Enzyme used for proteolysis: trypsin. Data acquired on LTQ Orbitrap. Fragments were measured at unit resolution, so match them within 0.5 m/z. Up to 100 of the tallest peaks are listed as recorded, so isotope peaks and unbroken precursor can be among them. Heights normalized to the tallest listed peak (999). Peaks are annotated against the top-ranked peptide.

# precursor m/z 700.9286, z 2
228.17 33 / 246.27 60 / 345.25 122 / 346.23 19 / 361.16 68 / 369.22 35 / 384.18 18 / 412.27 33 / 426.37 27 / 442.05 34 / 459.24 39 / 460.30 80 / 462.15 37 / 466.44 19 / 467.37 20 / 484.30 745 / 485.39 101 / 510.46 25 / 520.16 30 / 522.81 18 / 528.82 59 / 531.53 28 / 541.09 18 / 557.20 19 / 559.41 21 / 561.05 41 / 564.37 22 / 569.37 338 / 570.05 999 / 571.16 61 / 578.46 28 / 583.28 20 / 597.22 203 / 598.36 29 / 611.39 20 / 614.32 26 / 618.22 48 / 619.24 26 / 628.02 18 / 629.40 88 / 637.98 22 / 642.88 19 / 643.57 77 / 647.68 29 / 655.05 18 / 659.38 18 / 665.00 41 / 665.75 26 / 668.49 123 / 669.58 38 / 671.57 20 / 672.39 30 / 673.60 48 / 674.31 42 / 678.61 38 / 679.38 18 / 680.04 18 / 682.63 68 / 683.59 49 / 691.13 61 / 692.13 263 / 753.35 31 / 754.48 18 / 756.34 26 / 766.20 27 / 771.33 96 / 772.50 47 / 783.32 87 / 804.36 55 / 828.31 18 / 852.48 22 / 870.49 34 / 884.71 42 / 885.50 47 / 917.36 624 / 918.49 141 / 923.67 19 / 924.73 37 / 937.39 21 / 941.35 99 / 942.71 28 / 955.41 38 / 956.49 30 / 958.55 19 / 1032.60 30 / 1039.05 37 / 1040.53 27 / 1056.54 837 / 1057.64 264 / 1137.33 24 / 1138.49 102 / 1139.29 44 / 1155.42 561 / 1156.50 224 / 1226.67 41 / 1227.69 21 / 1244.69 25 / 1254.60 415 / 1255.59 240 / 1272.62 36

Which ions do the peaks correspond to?
246.27 is y2, 345.25 is y3, 460.30 is y4, 618.22 is y6, 804.36 is y8, 917.36 is y9, 1244.69 is y12, 369.22 is b3, 484.30 is b4, 597.22 is b5, 783.32 is b7, 870.49 is b8, 941.35 is b9, 1056.54 is b10, 1155.42 is b11, 1254.60 is b12, 852.48 is b8-H2O, 1138.49 is b11-NH3, 569.37 is a5 or b11-H2O^2, 692.13 is precursor-H2O^2, 485.39 is b4 iso1, 598.36 is b5 iso1, 918.49 is y9 iso1, 1057.64 is b10 iso1, 1139.29 is b11-NH3 iso1, 1156.50 is b11 iso1, 1255.59 is b12 iso1

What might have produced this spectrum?
RVIDLVSSADVVK (prob. 0.99)

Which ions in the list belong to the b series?
b3, b4, b5, b7, b8, b9, b10, b11 and b12.

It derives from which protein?
Small ribosomal subunit protein uS10 (RPS20, P35686), residues 96 to 108.

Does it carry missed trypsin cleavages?
1 in total, after R1.